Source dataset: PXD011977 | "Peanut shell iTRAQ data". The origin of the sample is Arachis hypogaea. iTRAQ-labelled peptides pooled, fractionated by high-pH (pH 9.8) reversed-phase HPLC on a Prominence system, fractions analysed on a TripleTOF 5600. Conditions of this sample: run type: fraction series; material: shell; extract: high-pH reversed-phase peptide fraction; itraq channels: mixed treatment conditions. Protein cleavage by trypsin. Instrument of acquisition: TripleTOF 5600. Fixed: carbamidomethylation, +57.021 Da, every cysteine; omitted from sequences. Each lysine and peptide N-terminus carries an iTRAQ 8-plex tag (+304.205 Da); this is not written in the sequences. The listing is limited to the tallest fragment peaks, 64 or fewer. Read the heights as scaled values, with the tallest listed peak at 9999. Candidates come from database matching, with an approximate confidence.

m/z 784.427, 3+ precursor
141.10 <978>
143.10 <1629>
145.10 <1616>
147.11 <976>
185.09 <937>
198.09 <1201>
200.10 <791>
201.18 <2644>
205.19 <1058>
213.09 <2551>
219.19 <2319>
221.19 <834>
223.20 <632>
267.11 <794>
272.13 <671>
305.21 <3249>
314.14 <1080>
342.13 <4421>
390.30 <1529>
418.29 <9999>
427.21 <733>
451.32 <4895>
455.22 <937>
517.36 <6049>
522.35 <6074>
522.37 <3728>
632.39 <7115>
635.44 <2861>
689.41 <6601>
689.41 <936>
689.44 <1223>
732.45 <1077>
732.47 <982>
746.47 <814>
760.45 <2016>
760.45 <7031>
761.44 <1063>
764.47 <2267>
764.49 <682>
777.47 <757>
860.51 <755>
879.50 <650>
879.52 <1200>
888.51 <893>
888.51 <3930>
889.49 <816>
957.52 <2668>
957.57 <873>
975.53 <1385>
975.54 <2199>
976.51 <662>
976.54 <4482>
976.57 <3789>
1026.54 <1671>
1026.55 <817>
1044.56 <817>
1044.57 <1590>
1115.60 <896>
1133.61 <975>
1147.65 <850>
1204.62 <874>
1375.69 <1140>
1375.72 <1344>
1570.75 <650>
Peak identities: {"451.32": "y_1", "522.35": "y_2", "635.44": "y_3", "764.49": "y_4", "879.50": "y_5", "976.57": "y_6", "1147.65": "y_8", "418.29": "b_1", "517.36": "b_2", "632.39": "b_3", "689.41": "b_4", "760.45": "b_5", "888.51": "b_6", "975.54": "b_7", "1133.61": "b_9", "1375.72": "b_12", "746.47": "y_4-H2O", "957.52": "b_7-H2O", "1044.56": "b_8-H2O", "1115.60": "b_9-H2O", "1570.75": "b_14-NH3", "390.30": "a_1", "860.51": "a_6", "185.09": "internal PD-CO", "200.10": "internal AQ", "213.09": "internal PD", "342.13": "internal PDE"}
Putative peptide: IVDGAQSSAAGNPDEIAK
Estimated confidence: almost certain
Neutral mass: 2350.259 Da
Order taken from the database: S8-A9, G11-N12